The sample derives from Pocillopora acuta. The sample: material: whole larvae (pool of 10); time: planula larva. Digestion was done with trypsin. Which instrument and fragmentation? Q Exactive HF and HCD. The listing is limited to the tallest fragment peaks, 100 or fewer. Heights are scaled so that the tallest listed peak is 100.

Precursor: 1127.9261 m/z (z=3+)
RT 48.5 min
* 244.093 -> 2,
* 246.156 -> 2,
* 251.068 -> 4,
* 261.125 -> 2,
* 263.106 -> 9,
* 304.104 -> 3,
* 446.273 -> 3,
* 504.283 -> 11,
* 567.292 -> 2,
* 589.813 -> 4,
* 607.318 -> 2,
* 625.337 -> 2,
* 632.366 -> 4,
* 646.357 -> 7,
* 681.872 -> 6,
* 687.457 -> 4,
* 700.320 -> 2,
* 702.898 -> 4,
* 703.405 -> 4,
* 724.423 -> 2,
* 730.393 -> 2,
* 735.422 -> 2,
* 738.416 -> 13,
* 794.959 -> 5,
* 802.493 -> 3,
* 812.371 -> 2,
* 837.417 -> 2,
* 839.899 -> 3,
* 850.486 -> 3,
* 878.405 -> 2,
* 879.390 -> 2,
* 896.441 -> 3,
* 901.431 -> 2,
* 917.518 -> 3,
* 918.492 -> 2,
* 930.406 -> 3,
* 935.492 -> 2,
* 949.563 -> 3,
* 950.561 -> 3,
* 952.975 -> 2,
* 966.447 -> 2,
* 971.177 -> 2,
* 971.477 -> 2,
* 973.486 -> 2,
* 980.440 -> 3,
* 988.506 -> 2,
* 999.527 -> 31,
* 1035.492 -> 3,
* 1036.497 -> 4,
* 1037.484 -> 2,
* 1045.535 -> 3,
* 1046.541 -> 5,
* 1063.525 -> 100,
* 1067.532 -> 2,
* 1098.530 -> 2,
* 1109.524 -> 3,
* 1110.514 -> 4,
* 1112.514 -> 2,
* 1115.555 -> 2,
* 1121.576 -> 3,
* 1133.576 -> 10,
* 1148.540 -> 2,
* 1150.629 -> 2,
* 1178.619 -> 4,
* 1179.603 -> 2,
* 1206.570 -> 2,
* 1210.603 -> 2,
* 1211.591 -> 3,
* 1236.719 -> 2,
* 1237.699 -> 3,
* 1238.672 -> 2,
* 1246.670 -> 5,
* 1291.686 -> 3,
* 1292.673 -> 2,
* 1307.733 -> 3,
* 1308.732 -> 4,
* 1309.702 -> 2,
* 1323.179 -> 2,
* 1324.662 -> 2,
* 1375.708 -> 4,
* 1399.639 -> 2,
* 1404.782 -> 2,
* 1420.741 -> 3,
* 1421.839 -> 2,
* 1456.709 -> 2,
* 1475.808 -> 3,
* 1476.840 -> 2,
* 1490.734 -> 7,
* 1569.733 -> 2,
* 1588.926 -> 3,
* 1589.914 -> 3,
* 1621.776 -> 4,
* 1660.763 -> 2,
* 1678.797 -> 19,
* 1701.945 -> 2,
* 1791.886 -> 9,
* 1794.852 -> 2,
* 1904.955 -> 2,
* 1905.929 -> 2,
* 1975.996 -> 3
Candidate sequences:
1) ILQDHKSLQDIIAILGMDELSEDDKLTVAR selected as M+2 (99%)
Modifications: none; Matched intensity: 36%; Bond coverage: 19 of 29; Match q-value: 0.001; Precursor neutral mass: 3380.756 Da (M+2 peak)
What each peak is:
| m/z | ion |
|---|---|
| 1678.80 | y15 |
| 738.42 | b13²⁺ |
| 1133.58 | y10 |
| 1791.89 | y16 |
| 1490.73 | y13 |
| 646.36 | b11²⁺ |
| 1046.54 | y9 |
| 1246.67 | y11 |
| 794.96 | b14²⁺ |
| 1375.71 | y12 |
| 703.41 | b12²⁺ isotope |
| 589.81 | b10²⁺ |
| 1621.78 | y14 |
| 702.90 | b12²⁺ |
| 687.46 | y6 |
| 1178.62 | b10 |
| 1121.58 | p-NH3³⁺ |
| 802.49 | y7 |
| 839.90 | y15²⁺ |
| 896.44 | y16²⁺ |
| 1291.69 | b11 |
| 1976.00 | y18 |
| 1475.81 | b13 |
| 446.27 | y4 |
| 1588.93 | b14 |
| 917.52 | y8 |
| 1404.78 | b12 |
| 735.42 | b6 |
| 1904.96 | y17 |
| 988.51 | y18²⁺ |
| 607.32 | b5 |
| 1323.18 | y24²⁺ |
| 1115.56 | y10-H2O |
| 567.29 | y10²⁺ |
| 1660.76 | y15-H2O |
| 918.49 | b8-NH3 |
| 246.16 | y2 |
| 1150.63 | a10 |
| 952.98 | y17²⁺ |